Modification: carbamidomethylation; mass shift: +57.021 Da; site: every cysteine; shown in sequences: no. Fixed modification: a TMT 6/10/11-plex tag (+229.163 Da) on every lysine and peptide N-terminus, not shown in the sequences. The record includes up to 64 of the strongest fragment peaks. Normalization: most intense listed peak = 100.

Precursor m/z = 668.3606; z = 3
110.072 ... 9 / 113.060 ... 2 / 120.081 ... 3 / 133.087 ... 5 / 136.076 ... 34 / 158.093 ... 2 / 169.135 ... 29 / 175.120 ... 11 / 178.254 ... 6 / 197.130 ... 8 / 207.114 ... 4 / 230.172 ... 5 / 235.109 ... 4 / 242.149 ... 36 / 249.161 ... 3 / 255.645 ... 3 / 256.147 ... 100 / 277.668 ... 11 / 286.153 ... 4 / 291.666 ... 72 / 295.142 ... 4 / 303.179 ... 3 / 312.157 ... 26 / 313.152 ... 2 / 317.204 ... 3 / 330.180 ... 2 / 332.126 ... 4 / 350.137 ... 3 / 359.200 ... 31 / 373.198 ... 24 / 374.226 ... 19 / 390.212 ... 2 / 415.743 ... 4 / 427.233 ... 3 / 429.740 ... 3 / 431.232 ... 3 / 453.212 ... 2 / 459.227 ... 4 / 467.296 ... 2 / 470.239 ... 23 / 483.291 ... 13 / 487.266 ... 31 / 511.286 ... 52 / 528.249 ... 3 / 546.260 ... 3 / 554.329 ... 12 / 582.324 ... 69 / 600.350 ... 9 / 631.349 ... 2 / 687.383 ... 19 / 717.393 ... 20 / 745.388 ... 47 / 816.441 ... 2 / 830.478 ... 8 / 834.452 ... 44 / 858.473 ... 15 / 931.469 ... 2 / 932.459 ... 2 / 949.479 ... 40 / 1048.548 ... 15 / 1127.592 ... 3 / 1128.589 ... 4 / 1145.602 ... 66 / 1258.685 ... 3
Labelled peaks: y_1 (175.12), y_2 (303.18), y_3 (390.21), y_4 (487.27), y_5 (600.35), y_6 (687.38), y_7 (834.45), y_8 (949.48), y_9 (1048.55), y_10 (1145.60), y_11 (1258.69), b_1 (317.20), b_2 (374.23), b_3 (511.29), b_3++ (256.15), b_4 (582.32), b_4++ (291.67), b_5 (745.39), b_5++ (373.20), b_6 (858.47), b_6++ (429.74), y_1-NH3 (158.09), y_2-NH3 (286.15), y_4-NH3 (470.24), y_7-H2O (816.44), y_8-H2O (931.47), y_8-NH3 (932.46), y_10-H2O (1127.59), a_3 (483.29), a_4 (554.33), a_5 (717.39), a_6 (830.48), internal PV-CO (169.14), internal PV (197.13), internal AY-CO (207.11), internal AY (235.11), internal PSQ-H2O (295.14), internal PVD (312.16), internal PSQ (313.15), internal DFS-H2O (332.13), internal DFS (350.14), internal PVDF (459.23), internal PVDFS (546.26), immonium H (110.07), immonium F (120.08), immonium Y (136.08), whole tag (230.17), y_10-H2O isotope (1128.59)
Sequence: SGHAYIPVDFSLPSQR (99%)
Modifications: only the fixed ones
Elemental formula: C88[13C]4H140N23[15N]O26
Monoisotopic mass: 2002.0475 Da
Bond coverage: 15 of 15
Source protein: D-alanine--D-alanyl carrier protein ligase (dltA, B8FZF0)
Residues whose order the peaks leave open: none

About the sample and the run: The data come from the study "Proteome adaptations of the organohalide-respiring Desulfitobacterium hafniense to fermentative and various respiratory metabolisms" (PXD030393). The sample analysed here came from Desulfitobacterium hafniense DCB-2. Sample details: strain: DCB-2; material: cells; extract: OFF-Gel peptide fraction; fraction: 09. Enzymatic digestion was performed using trypsin. Acquisition: HCD on Orbitrap Fusion Lumos.